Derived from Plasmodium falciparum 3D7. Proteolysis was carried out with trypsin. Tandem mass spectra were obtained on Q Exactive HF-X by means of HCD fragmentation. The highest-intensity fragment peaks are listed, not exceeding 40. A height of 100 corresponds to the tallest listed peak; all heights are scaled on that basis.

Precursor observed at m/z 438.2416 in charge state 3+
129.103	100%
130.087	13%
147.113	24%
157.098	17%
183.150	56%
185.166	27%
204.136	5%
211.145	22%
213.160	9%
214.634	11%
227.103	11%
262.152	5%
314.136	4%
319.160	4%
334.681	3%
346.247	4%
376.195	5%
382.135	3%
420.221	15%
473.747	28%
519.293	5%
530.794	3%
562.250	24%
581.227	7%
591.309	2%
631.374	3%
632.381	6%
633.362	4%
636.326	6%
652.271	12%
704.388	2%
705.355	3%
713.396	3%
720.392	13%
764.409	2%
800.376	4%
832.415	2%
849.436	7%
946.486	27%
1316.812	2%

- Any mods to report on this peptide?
  None.

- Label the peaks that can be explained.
  147.113 y1 +K, 346.247 y3 +AK, 633.362 y6 +ASE, 720.392 y7 +S, 849.436 y8 +E, 946.486 y9 +P, 473.747 y9^2, 157.098 b2 +GV, 130.087 y1-NH3, 832.415 y8-NH3, 129.103 a2, 183.150 int(PL-CO), 211.145 int(PL), 227.103 int(PE), 314.136 int(PES)

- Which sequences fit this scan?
  GVPLPESASEAKK
Chance of being right: 0.99
Could also be: n/a

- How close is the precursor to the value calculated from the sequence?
  A theoretical m/z of 438.2418 puts the error at -0.3 ppm.

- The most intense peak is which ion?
  The peak at m/z 129.103 is the ion a2, which here means the first 2 residues (GV), charge 1+, minus CO.

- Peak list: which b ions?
  b2.

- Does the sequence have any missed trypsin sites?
  missed=1; after K12.